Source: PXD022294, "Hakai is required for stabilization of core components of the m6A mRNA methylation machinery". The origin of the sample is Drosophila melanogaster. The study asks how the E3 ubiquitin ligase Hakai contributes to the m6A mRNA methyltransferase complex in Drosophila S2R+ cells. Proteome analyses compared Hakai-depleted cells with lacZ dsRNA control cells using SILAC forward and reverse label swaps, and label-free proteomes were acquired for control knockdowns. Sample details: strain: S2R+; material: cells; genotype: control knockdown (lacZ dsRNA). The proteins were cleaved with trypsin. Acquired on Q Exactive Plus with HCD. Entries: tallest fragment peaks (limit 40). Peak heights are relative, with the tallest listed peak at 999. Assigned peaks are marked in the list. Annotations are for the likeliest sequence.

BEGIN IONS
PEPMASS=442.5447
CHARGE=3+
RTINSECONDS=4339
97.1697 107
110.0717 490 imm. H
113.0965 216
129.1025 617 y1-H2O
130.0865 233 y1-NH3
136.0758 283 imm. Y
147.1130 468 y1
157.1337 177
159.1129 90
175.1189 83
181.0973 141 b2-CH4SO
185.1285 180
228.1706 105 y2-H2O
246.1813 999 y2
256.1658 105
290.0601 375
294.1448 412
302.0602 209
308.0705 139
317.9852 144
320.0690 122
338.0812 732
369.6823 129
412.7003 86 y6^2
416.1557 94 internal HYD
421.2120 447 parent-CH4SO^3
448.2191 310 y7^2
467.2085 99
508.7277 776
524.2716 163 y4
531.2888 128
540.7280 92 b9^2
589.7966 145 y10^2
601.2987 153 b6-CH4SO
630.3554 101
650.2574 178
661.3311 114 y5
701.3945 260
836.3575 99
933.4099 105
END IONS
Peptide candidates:
- M[+15.9949]PSVAYHYDVK (confident, 99%)
Modified residues: oxidation on M1; Formula: C60H88N14O18S; Theoretical neutral mass: 1324.6122 Da; Intensity explained: 50%; Cleavages seen: 7 of 10; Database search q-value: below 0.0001; Measured neutral mass: 1324.612 Da